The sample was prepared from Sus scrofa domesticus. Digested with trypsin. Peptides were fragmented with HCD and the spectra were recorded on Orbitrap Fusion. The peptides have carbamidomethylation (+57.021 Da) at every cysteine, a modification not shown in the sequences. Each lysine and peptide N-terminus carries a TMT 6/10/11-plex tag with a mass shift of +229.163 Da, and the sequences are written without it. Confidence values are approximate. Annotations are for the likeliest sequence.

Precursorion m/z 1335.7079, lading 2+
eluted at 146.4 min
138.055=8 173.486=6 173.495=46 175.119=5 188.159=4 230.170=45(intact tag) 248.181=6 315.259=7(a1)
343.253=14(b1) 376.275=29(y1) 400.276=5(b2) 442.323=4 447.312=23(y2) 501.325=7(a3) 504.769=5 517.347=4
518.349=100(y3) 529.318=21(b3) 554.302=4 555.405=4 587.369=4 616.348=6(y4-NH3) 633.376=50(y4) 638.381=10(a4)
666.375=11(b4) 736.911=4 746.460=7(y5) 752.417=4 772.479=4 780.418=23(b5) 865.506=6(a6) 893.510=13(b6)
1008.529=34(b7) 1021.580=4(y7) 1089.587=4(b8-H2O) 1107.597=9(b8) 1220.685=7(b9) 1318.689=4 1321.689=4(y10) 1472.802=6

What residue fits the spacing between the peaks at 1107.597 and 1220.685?
Spacing 113.088 -> leucine or isoleucine (L/I), residue mass 113.084.

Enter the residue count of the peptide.
20 residues long.

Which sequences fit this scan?
LGEHNIDVLEGNEQFIN[Deamidated]AAK (prob. 0.99)